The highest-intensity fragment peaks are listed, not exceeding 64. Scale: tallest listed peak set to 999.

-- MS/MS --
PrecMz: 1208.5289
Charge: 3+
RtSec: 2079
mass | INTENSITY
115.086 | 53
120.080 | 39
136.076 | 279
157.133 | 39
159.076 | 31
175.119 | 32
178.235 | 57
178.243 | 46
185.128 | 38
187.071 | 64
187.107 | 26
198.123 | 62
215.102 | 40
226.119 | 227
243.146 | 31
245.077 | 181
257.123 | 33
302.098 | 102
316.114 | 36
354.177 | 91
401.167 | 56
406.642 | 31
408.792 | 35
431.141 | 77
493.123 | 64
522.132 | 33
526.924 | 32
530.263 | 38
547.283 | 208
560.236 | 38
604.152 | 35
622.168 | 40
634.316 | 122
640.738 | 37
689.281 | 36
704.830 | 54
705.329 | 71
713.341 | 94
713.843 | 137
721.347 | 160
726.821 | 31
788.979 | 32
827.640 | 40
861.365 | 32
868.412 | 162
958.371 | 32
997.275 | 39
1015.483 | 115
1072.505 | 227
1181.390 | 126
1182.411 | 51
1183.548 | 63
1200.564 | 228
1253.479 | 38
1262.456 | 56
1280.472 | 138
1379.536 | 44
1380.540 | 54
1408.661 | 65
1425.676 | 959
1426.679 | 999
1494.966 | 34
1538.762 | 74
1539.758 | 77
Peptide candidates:
- ALMDEEDM[+15.9949]DDVVDADEYLIPQQGFFSSPSTSR 98%
Modifications: oxidation on M8
Calculated mass: 3622.5603 Da
Error: +1.2 ppm
Intensity explained: 88%
Protein's organism: Homo sapiens
Peak assignments: y_13 M+1 (1426.679); y_13 (1425.676); imm(Y) (136.076); y_11 (1200.564); y_10 (1072.505); PQ internal (226.119); y_5 (547.283); DE internal (245.077); y_8 (868.412); y_7 (721.347); b_11 (1280.472); y_13++ M+1 (713.843); b_10 (1181.390); y_6 (634.316); y_9 (1015.483); DAD internal (302.098); y_13++ (713.341); PQQ internal (354.177); DADE internal (431.141); y_14 M+1 (1539.758); y_14 (1538.762); y_13-NH3++ M+1 (705.329); y_13-NH3 (1408.661); DM[+15.9949]DD internal (493.123); DA internal (187.071); y_11-NH3 (1183.548); PQ-CO internal (198.123); b_11-H2O (1262.456); VDAD internal (401.167); b_12 M+1 (1380.540); y_13-NH3++ (704.830); b_12 (1379.536); DV internal (215.102); a_2 (157.133); imm(F) (120.080); b_2 (185.128); b_5 (560.236); b_6 (689.281); ADE internal (316.114); QQ internal (257.123); y_1 (175.119); DA-CO internal (159.076); DV-CO internal (187.107)

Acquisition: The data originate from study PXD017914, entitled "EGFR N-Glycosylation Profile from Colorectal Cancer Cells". Species sampled: Homo sapiens. Experimental condition: material: EGFR immunoprecipitate from colorectal cancer cells (in-gel digest); extract: EGFR immunoprecipitation, ~170 kDa gel band. The enzyme used for digestion was trypsin. The spectra come from Orbitrap Fusion, and fragmentation was by HCD.